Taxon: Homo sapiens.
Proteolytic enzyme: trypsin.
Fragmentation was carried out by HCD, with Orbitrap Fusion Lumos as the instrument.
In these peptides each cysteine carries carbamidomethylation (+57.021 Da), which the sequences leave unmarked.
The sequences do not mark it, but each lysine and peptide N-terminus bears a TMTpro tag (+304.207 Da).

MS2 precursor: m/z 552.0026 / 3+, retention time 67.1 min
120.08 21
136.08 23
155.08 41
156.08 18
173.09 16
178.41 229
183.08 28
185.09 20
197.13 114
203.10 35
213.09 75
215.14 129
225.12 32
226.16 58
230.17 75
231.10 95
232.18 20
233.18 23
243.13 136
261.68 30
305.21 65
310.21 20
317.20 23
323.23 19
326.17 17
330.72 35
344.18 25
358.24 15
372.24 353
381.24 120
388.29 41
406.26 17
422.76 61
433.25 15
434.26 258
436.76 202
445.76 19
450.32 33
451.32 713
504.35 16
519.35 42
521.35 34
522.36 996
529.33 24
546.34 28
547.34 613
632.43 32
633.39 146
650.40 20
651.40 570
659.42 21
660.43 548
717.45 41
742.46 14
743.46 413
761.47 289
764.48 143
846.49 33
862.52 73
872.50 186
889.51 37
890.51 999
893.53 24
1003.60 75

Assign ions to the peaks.
451.32 y(1) +K, 226.16 y(1)²⁺, 522.36 y(2) +A, 261.68 y(2)²⁺, 651.40 y(3) +E, 764.48 y(4) +L, 893.53 y(5) +E, 434.26 b(1) +E, 547.34 b(2) +I, 660.43 b(3) +L, 761.47 b(4) +T, 890.51 b(5) +E, 1003.60 b(6) +L, 504.35 y(2)-H2O, 633.39 y(3)-H2O, 317.20 y(3)-H2O²⁺, 529.33 b(2)-H2O, 743.46 b(4)-H2O, 872.50 b(5)-H2O, 406.26 a(1), 519.35 a(2), 632.43 a(3), 862.52 a(5), 197.13 int LT-H2O, 203.10 int TE-CO, 213.09 int TE-H2O, 215.14 int LT, 225.12 int EL-H2O, 231.10 int TE, 243.13 int EL, 326.17 int LTE-H2O, 344.18 int LTE, 305.21 intact tag

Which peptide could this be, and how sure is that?
EILTELEAK (very strong, 99%)